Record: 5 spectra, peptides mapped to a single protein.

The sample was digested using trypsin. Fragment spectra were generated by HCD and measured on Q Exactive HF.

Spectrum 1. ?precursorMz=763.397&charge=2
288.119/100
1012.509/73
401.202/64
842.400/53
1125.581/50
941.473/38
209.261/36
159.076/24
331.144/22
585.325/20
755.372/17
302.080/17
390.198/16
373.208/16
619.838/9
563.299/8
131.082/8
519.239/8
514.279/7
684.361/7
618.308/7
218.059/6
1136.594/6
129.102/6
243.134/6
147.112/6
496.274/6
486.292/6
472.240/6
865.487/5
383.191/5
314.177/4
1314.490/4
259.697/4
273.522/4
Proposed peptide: SAEILAVSHVEGADK (secure)
Annotation: {"y1": 147.112, "y4": 390.198, "y5": 519.239, "y6": 618.308, "y7": 755.372, "y8": 842.400, "y9": 941.473, "y10": 1012.509, "y11": 1125.581, "y11^2": 563.299, "y12^2": 619.838, "y13^2": 684.361, "b2": 159.076, "b3": 288.119, "b4": 401.202, "b5": 514.279, "b6": 585.325, "b11": 1136.594, "y1-H2O": 129.102, "b4-H2O": 383.191, "b5-H2O": 496.274, "a2": 131.082, "a4": 373.208, "a5": 486.292, "int. EI": 243.134}

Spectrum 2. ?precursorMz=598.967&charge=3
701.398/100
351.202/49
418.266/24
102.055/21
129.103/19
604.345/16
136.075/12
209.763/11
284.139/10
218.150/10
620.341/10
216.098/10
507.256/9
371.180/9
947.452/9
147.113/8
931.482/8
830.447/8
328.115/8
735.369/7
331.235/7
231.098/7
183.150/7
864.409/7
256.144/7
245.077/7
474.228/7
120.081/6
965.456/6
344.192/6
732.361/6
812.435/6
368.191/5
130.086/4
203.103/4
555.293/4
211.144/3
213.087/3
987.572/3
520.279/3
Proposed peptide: TNKYIDETEPWSLAK (secure)
Annotation: {"y1": 147.113, "y2": 218.150, "y3": 331.235, "y4": 418.266, "y5": 604.345, "y6": 701.398, "y6^2": 351.202, "y7": 830.447, "y8": 931.482, "b2": 216.098, "b3": 344.192, "b4": 507.256, "b5": 620.341, "b6": 735.369, "b6^2": 368.191, "b7": 864.409, "b8": 965.456, "y1-H2O": 129.103, "y1-NH3": 130.086, "y7-H2O": 812.435, "b8-H2O": 947.452, "b8-H2O^2": 474.228, "int. ET-CO": 203.103, "int. ET-H2O": 213.087, "int. ET": 231.098, "int. DE": 245.077, "int. PW-CO": 256.144, "int. PW": 284.139, "int. KYID": 520.279, "int. PWSLA": 555.293, "imm. E": 102.055, "imm. Y": 136.075}

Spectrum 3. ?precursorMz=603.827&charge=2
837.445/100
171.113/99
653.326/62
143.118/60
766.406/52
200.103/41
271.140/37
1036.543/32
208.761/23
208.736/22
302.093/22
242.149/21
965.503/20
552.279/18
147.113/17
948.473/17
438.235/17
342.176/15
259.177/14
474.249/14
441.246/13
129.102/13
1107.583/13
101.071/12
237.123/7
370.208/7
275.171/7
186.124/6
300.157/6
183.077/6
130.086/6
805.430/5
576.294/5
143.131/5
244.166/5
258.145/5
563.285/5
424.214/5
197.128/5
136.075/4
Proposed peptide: VAAQAITNYQK (secure)
Annotation: {"y1": 147.113, "y2": 275.171, "y3": 438.235, "y4": 552.279, "y5": 653.326, "y6": 766.406, "y7": 837.445, "y8": 965.503, "y9": 1036.543, "y10": 1107.583, "b2": 171.113, "b3": 242.149, "b4": 370.208, "b5": 441.246, "y1-H2O": 129.102, "y1-NH3": 130.086, "y2-NH3": 258.145, "y8-NH3": 948.473, "y8-H2O^2": 474.249, "b5-NH3": 424.214, "a2": 143.118, "int. AQ": 200.103, "int. AAQ": 271.140, "int. AAQA": 342.176, "imm. Q": 101.071, "imm. Y": 136.075}

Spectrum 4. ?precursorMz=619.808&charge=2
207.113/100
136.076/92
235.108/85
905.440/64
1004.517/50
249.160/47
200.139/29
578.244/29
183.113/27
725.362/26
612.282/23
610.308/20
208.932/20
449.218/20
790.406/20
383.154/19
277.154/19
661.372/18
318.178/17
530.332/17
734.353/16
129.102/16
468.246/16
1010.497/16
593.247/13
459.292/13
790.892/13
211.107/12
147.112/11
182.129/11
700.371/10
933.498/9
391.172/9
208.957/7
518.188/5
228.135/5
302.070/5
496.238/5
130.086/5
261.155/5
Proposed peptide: AYVDEMAAQIK (secure)
Annotation: {"y1": 147.112, "y4": 459.292, "y5": 530.332, "y6": 661.372, "y7": 790.406, "y8": 905.440, "y9": 1004.517, "b2": 235.108, "b5": 578.244, "y1-H2O": 129.102, "y1-NH3": 130.086, "a2": 207.113, "imm. Y": 136.076}
Looks chimeric with: QVDGIIYMGNK, 2+, precursor 619.32. Ions: b2 228.135, y2 261.155, y3 318.178, y4 449.218, y5 612.282, y6 725.362, y9 1010.497

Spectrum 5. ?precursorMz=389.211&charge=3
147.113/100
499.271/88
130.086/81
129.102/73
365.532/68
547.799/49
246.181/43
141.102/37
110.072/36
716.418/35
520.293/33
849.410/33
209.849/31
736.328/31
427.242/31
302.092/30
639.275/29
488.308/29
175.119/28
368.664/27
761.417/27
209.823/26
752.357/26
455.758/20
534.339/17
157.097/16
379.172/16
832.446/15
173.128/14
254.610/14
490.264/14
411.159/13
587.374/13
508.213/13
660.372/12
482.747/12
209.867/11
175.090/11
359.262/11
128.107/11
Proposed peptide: APSGHEVELVK (secure)
Annotation: {"y1": 147.113, "y2": 246.181, "y3": 359.262, "y4": 488.308, "y5": 587.374, "y6": 716.418, "y7^2": 427.242, "y8^2": 455.758, "y9^2": 499.271, "y10^2": 547.799, "y10^3": 365.532, "y1-H2O": 129.102, "y1-NH3": 130.086, "y9-H2O^2": 490.264, "a2": 141.102, "int. PSGH": 379.172, "int. SGHE": 411.159, "int. PSGHE": 508.213, "imm. H": 110.072}

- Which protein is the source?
  Methionine--tRNA ligase (metG, A0A3Q8C8S7, Liquorilactobacillus hordei).

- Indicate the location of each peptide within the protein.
  AYVDEMAAQIK (71-81), APSGHEVELVK (157-167), VAAQAITNYQK (401-411), TNKYIDETEPWSLAK (432-446), SAEILAVSHVEGADK (588-602).

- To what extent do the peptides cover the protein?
  Residues covered: 63; residues in the protein: 682; coverage: 9%.